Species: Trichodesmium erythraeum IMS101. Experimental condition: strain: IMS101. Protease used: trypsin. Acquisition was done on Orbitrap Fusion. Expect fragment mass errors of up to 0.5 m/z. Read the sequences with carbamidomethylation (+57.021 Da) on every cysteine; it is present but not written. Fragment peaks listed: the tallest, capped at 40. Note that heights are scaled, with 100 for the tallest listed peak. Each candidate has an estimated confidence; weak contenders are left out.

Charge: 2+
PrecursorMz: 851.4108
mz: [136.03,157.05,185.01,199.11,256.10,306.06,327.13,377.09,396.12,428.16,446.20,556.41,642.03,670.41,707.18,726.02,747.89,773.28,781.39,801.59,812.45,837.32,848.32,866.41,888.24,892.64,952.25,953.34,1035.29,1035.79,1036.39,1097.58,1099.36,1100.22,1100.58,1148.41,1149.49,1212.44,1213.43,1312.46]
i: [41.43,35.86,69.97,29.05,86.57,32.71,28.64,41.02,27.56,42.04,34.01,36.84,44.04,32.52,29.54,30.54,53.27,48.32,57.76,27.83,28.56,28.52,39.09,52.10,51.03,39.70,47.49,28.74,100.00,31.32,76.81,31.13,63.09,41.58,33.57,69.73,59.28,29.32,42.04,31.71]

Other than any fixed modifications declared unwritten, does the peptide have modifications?
Yes. What should be reported: oxidation on M13.

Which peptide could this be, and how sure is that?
{"ALAAYLFDTEDAM[+15.9949]VR": 0.99}

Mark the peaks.
837.32 y7; 952.25 y8; 1099.36 y9; 1212.44 y10; 185.01 b2; 256.10 b3; 327.13 b4; 157.05 a2; 136.03 immonium Y; 953.34 y8 13C; 1100.22 y9 13C

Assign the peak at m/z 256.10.
m/z 256.10 is identified as b3, representing the first 3 residues (ALA), charge 1+.

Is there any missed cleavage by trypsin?
The peptide contains none.

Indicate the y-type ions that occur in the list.
y7, y8, y9 and y10.

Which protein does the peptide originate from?
Chaperone protein ClpB (clpB, Q118T1), residues 623 to 637.